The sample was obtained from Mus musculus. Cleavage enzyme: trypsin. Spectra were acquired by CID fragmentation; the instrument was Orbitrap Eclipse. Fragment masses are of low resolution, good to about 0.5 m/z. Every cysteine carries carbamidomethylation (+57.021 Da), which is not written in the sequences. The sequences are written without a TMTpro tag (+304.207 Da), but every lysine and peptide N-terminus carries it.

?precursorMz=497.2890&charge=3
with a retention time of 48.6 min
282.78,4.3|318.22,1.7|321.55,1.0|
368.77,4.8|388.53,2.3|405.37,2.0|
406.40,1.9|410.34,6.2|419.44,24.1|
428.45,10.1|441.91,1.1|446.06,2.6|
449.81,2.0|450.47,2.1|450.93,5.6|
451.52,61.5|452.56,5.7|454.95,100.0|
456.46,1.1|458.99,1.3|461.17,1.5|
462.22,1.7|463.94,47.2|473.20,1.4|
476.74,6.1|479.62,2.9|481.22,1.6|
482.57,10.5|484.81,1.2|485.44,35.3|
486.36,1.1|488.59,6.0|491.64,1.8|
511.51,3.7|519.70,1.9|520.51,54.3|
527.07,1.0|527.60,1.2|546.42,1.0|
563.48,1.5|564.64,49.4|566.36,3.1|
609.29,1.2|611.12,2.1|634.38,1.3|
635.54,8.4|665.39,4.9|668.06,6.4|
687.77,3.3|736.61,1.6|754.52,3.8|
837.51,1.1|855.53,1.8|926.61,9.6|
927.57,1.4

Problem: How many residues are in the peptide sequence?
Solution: The peptide is 8 residues long.

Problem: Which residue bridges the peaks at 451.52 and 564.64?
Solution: Here the gap is 113.12, a match for leucine or isoleucine (L/I) with its residue mass of 113.08.

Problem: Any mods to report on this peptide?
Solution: Modifications to report: none.

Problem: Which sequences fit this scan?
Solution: {"TCSTTALK": 0.99}

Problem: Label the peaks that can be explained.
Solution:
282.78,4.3 unassigned|318.22,1.7 unassigned|321.55,1.0 unassigned|
368.77,4.8 unassigned|388.53,2.3 unassigned|405.37,2.0 unassigned|
406.40,1.9 unassigned|410.34,6.2 unassigned|419.44,24.1 y5++ or b5-H2O++|
428.45,10.1 b5++|441.91,1.1 unassigned|446.06,2.6 unassigned|
449.81,2.0 unassigned|450.47,2.1 unassigned|450.93,5.6 unassigned|
451.52,61.5 y1+|452.56,5.7 y1+ iso1|454.95,100.0 b6-H2O++|
456.46,1.1 unassigned|458.99,1.3 unassigned|461.17,1.5 unassigned|
462.22,1.7 unassigned|463.94,47.2 b6++|473.20,1.4 unassigned|
476.74,6.1 unassigned|479.62,2.9 unassigned|481.22,1.6 unassigned|
482.57,10.5 unassigned|484.81,1.2 unassigned|485.44,35.3 unassigned|
486.36,1.1 unassigned|488.59,6.0 unassigned|491.64,1.8 unassigned|
511.51,3.7 b7-H2O++|519.70,1.9 unassigned|520.51,54.3 b7++|
527.07,1.0 unassigned|527.60,1.2 unassigned|546.42,1.0 unassigned|
563.48,1.5 unassigned|564.64,49.4 y2+|566.36,3.1 b2+|
609.29,1.2 unassigned|611.12,2.1 unassigned|634.38,1.3 unassigned|
635.54,8.4 y3+|665.39,4.9 unassigned|668.06,6.4 unassigned|
687.77,3.3 unassigned|736.61,1.6 unassigned|754.52,3.8 b4+|
837.51,1.1 unassigned|855.53,1.8 unassigned|926.61,9.6 b6+|
927.57,1.4 b6+ iso1

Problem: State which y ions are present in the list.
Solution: y1, y2 and y3.

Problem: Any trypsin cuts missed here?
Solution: No missed sites.

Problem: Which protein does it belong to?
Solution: Heterochromatin protein 1-binding protein 3 (Hp1bp3, Q3TEA8), residues 358 to 365.